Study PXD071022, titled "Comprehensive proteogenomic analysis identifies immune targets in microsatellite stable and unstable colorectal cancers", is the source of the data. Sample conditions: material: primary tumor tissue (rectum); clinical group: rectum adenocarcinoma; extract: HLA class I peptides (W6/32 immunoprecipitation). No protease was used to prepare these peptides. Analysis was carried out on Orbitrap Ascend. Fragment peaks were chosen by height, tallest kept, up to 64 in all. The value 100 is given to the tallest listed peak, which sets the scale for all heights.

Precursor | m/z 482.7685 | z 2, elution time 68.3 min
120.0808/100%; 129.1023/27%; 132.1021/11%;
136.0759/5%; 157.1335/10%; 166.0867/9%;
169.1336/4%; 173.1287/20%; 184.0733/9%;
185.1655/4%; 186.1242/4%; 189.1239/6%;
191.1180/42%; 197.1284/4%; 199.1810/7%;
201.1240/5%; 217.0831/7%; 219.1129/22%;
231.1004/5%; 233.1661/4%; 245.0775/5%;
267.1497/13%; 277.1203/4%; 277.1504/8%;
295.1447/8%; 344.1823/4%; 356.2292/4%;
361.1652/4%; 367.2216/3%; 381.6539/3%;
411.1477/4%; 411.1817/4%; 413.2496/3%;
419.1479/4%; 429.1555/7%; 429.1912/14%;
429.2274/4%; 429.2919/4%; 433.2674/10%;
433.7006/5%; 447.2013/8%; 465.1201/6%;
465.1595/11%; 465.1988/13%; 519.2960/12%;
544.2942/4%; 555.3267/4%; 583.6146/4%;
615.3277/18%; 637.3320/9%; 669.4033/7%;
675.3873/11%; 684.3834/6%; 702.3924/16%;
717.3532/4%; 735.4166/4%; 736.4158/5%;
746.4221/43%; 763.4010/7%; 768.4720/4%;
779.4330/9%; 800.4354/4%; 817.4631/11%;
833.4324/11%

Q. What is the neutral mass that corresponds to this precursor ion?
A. The expression (m/z − 1.00728) × 2 evaluates to 963.522 Da.

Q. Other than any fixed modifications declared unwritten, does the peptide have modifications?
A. No, none.

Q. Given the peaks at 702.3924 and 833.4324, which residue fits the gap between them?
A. Subtraction gives 131.0400, which matches the residue mass of methionine (M) (131.0405).

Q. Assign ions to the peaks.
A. 132.1021 [y1]; 519.2960 [y4]; 675.3873 [y6]; 746.4221 [y7]; 817.4631 [y8]; 219.1129 [b2]; 702.3924 [b7]; 833.4324 [b8]; 800.4354 [y8-NH3]; 684.3834 [b7-H2O]; 191.1180 [a2]; 356.2292 [internal VKQ]; 413.2496 [internal GVKQ]; 120.0808 [imm F]

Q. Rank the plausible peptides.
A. FAAGVKQML, 99%

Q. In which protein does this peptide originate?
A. Conserved oligomeric Golgi complex subunit 3 (COG3, Q96JB2), residues 449 to 457.

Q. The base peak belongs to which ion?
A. The ion observed at m/z 120.0808 is imm F. It represents the immonium ion of phenylalanine.

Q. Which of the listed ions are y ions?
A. y1, y4, y6, y7 and y8.